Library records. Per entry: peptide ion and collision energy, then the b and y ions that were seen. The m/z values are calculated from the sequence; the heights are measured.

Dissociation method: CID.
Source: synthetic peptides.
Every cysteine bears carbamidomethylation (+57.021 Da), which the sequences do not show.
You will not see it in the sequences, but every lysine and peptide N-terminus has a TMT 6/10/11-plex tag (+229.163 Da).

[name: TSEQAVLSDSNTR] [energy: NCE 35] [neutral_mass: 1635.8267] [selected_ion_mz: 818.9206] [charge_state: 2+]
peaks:
276.17	3 = y2
331.22	7 = b1
390.21	3 = y3
418.25	8 = b2
477.24	100 = y4
547.29	22 = b3
592.27	7 = y5
675.35	18 = b4
679.30	18 = y6
746.39	33 = b5
792.38	25 = y7
845.46	37 = b6
891.45	13 = y8
958.54	28 = b7
962.49	13 = y9
1045.57	7 = b8
1090.55	17 = y10
1160.60	80 = b9
1219.59	5 = y11
1247.63	3 = b10
1306.62	15 = y12
1361.67	3 = b11
1462.72	7 = b12
$$$$

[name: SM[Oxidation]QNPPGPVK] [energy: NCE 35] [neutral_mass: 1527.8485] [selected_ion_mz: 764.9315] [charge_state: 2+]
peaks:
317.20	4 = b1
376.28	21 = y1
412.27	6 = y6²⁺
464.24	3 = b2
475.34	1 = y2
572.40	10 = y3
592.30	6 = b3
629.42	16 = y4
706.34	57 = b4
726.47	27 = y5
803.39	6 = b5
823.52	100 = y6
937.57	9 = y7
957.47	6 = b7
1065.63	3 = y8
1153.59	11 = b9
$$$$

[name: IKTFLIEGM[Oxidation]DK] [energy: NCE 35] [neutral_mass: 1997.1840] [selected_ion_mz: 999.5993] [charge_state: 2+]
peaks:
343.25	5 = b1
376.28	100 = y1
491.30	10 = y2
531.36	3 = b5²⁺
587.90	4 = b6²⁺
638.34	2 = y3
652.42	6 = b7²⁺
680.93	3 = b8²⁺
695.36	26 = y4
700.51	27 = b2
754.45	4 = b9²⁺
801.56	13 = b3
811.97	14 = b10²⁺
824.40	14 = y5
828.48	13 = y10²⁺
937.49	15 = y6
948.63	23 = b4
1050.57	8 = y7
1061.71	33 = b5
1174.80	39 = b6
1197.64	8 = y8
1298.69	12 = y9
1303.84	68 = b7
1360.86	9 = b8
1507.90	3 = b9
1622.92	43 = b10
1655.94	7 = y10
$$$$

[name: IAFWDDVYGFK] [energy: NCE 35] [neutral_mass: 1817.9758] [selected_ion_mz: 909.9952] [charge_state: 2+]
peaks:
343.25	27 = b1
376.28	25 = y1
414.29	39 = b2
523.34	12 = y2
561.36	36 = b3
580.37	42 = y3
703.35	3 = y9²⁺
743.43	55 = y4
747.44	19 = b4
842.50	84 = y5
862.47	83 = b5
957.52	91 = y6
977.49	100 = b6
1072.55	38 = y7
1076.56	37 = b7
1239.62	31 = b8
1258.63	48 = y8
1296.65	13 = b9
1405.70	36 = y9
1443.71	18 = b10
1476.74	67 = y10
$$$$

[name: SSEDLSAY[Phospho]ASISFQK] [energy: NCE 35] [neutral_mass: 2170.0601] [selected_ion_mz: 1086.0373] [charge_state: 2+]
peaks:
317.20	3 = b1
376.28	24 = y1
404.23	4 = b2
504.33	13 = y2
505.30	9 = y7²⁺
533.28	13 = b3
648.30	100 = b4
651.40	15 = y3
705.85	2 = y10²⁺
738.43	50 = y4
761.39	33 = b5
762.39	13 = y11²⁺
819.90	3 = y12²⁺
848.42	22 = b6
851.52	14 = y5
884.42	3 = y13²⁺
919.46	17 = b7
927.94	4 = y14²⁺
938.55	23 = y6
1009.59	32 = y7
1162.49	14 = b8
1233.52	13 = b9
1252.62	15 = y8
1320.56	3 = b10
1323.65	15 = y9
1410.69	30 = y10
1433.64	3 = b11
1520.67	2 = b12
1523.77	37 = y11
1638.80	6 = y12
1667.74	2 = b13
1767.84	1 = y13
1795.80	6 = b14
1854.87	2 = y14
$$$$

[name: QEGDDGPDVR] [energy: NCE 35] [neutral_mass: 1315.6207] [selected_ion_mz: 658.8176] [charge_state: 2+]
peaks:
274.19	72 = y2
358.23	4 = b1
486.27	1 = y4
487.27	9 = b2
543.29	72 = y5
544.29	11 = b3
773.34	4 = y7
774.35	78 = b5
830.36	5 = y8
831.37	4 = b6
959.41	2 = y9
1043.45	100 = b8
1142.52	5 = b9
$$$$